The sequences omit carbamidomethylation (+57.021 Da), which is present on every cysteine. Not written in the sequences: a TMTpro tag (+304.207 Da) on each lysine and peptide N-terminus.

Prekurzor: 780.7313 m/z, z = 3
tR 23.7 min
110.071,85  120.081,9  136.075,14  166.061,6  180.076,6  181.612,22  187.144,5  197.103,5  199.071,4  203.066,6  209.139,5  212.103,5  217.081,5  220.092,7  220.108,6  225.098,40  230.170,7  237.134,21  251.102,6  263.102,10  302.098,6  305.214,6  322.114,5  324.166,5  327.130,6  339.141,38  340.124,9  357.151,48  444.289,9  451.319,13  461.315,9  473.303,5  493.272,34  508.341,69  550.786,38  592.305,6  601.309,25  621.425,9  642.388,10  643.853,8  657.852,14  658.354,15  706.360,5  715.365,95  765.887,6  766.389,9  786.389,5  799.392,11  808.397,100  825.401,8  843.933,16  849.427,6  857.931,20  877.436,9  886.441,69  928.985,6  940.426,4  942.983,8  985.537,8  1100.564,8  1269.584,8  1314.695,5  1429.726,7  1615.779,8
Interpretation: RPTPNDDTLDEGVGLVHSN
Confidence: confident
Molecular formula: C92[13C]7H159N27[15N]2O36
Precursor error: +1.8 ppm
Bond coverage: 12 of 18
Source protein: Hydroxymethylglutaryl-CoA synthase, cytoplasmic (HMGCS1, Q01581)
Location: 469-487
Specificity: one end was not made by the enzyme
Fragment annotation: Imm-H = 110.071 | internal HS-CO = 197.103 | internal DT-H2O = 199.071 | y_2-NH3+ = 203.066 | internal VH-CO = 209.139 | internal PN = 212.103 | internal DT = 217.081 | y_2+ = 220.092 | internal HS = 225.098 | internal VH = 237.134 | internal DEG = 302.098 | intact tag = 305.214 | internal VHS = 324.166 | internal PND = 327.130 | y_3-H2O+ = 339.141 | y_3-NH3+ = 340.124 | y_3+ = 357.151 | b_1+ = 461.315 | b_6++ = 493.272 | b_7++ = 550.786 | b_8-H2O++ = 592.305 | b_8++ = 601.309 | b_3-NH3+ = 642.388 | b_9++ = 657.852 | b_9++ iso1 = 658.354 | b_10-H2O++ = 706.360 | b_10++ = 715.365 | b_12-H2O++ = 799.392 | b_12++ = 808.397 | b_13++ = 857.931 | b_14-H2O++ = 877.436 | b_14++ = 886.441 | b_15++ = 942.983 | b_6+ = 985.537 | b_7+ = 1100.564 | b_9+ = 1314.695 | b_10+ = 1429.726 | b_12+ = 1615.779

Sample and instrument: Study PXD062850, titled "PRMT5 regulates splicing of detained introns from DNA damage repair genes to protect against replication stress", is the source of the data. Sample from Homo sapiens. Urea lysis, reduction and alkylation, chloroform-methanol precipitation, LysC/trypsin digestion, TMT labelling, basic pH reversed-phase fractionation (96 concatenated to 24, 12 analysed), LC-MS/MS on Orbitrap Eclipse. Sample details: material: Merkel cell carcinoma cells. Digestion was done with trypsin. Fragmentation was carried out by HCD, with Orbitrap Eclipse as the instrument.